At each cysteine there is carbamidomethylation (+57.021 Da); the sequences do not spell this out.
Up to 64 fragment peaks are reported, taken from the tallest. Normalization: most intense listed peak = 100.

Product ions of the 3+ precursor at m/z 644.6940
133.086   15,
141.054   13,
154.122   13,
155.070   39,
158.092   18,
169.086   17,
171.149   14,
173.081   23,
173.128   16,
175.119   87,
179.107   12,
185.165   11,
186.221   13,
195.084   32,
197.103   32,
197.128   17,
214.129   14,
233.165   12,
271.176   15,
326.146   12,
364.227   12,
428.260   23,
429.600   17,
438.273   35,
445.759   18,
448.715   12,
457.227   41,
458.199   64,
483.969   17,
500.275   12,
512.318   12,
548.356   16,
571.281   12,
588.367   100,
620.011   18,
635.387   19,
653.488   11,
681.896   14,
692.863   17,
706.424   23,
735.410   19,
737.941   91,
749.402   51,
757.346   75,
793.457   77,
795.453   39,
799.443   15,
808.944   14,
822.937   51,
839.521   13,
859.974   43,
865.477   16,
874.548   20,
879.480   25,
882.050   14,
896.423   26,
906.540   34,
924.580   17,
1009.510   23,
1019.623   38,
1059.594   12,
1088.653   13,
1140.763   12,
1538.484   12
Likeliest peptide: GREDIADRLISASLFLR (confidence 99%)
PTMs: none
Theoretical neutral mass: 1931.0589 Da
Bond coverage: 14 of 16
Protein match: Ras/Rap GTPase-activating protein SynGAP (Syngap1, F6SEU4)
Position in protein: 580-596
Fragment matches: 175.12 (y1), 548.36 (y4), 635.39 (y5), 706.42 (y6), 793.46 (y7), 906.54 (y8), 1019.62 (y9), 588.37 (y10^2+), 737.94 (y13^2+), 795.45 (y14^2+), 859.97 (y15^2+), 214.13 (b2), 458.20 (b4), 571.28 (b5), 757.35 (b7), 457.23 (b8^2+), 692.86 (b13^2+), 749.40 (b14^2+), 822.94 (b15^2+), 879.48 (b16^2+), 158.09 (y1-17), 271.18 (y2-17), 197.10 (b2-17), 326.15 (b3-17), 896.42 (b8-17), 448.72 (b8-17^2+), 1009.51 (b9-17)

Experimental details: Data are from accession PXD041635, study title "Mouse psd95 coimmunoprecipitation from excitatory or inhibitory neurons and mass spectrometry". Species of origin: Mus musculus. Sample conditions: genotype: PSD95-GFP knock-in, Cre in vGAT inhibitory neurons; neuron type: inhibitory; extract: GFP nanobody pull-down of PSD95 complexes. Peptides were generated by digestion with trypsin. MS instrument: LTQ | fragmentation: HCD.